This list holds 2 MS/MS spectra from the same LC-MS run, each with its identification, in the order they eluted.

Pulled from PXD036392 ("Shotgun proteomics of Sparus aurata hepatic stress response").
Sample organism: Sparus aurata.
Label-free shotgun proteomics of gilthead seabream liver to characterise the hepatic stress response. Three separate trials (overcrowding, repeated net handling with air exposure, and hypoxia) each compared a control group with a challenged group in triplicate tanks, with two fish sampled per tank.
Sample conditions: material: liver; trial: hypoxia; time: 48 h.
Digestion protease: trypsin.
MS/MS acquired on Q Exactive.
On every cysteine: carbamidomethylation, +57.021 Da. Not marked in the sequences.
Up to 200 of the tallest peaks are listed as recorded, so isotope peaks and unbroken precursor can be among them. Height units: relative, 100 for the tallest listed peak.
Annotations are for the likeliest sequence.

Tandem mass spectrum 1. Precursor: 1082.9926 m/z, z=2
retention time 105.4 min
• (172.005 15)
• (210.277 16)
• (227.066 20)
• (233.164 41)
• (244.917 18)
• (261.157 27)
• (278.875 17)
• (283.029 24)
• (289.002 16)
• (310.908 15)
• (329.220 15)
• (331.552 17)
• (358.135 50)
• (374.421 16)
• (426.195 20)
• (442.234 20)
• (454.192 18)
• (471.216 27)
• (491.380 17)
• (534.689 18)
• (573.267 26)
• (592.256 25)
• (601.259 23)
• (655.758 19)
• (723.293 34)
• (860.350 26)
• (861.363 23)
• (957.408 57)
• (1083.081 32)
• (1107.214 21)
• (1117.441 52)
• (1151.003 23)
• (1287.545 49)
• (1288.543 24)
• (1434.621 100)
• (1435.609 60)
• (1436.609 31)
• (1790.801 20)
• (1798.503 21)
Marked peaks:
- y5, 592.256
- y6 +M, 723.293
- y7 +H, 860.350
- y8 +P, 957.408
- y9 +C, 1117.441
- y11 +GI, 1287.545
- y12 +F, 1434.621
- b2 +FI, 261.157
- b5-NH3, 601.259
- a2, 233.164
- int(QDN), 358.135
- int(IQDN), 471.216
- y11 isotope, 1288.543
Possible sequences:
1. FIQDNIFGICPHMTDDNK 90%

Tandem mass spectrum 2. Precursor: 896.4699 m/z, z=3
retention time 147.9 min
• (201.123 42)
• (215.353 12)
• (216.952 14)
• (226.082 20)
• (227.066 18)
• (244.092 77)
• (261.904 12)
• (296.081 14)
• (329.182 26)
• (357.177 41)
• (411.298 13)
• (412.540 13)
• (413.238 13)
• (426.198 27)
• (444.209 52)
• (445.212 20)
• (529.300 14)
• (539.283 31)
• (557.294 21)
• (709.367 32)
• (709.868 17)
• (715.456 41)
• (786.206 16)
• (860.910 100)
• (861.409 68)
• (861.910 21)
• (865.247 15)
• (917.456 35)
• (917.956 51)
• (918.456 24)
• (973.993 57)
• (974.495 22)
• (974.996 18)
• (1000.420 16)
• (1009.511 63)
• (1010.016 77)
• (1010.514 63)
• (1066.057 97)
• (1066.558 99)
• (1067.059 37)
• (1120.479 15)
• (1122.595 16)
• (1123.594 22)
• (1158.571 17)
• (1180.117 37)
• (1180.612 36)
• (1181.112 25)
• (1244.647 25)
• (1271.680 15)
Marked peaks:
- y6, 715.456
- y12++, 709.367
- y15++ +GMD, 860.910
- y16++ +L, 917.456
- y17++ +I, 973.993
- y18++ +A, 1009.511
- y19++ +I, 1066.057
- y20++ +I, 1122.595
- y21++ +D, 1180.117
- b2 +SL, 201.123
- b3 +Q, 329.182
- b4 +D, 444.209
- b5 +I, 557.294
- y10-NH3, 1158.571
- b4-H2O, 426.198
- b5-H2O, 539.283
- a5, 529.300
- int(QD), 244.092
- int(LQD), 357.177
- int(IIAI), 411.298
- int(DIIA), 413.238
- b4 isotope, 445.212
- y12++ isotope, 709.868
- y15++ isotope, 861.409
- y15++ 2nd isotope, 861.910
- y16++ isotope, 917.956
- y16++ 2nd isotope, 918.456
- y17++ isotope, 974.495
- y17++ 2nd isotope, 974.996
- y18++ isotope, 1010.016
- y18++ 2nd isotope, 1010.514
- y19++ isotope, 1066.558
- y19++ 2nd isotope, 1067.059
- y21++ isotope, 1180.612
- y21++ 2nd isotope, 1181.112
Possible sequences:
1. SLQDIIAILGMDELSEEDRLTVAR 90%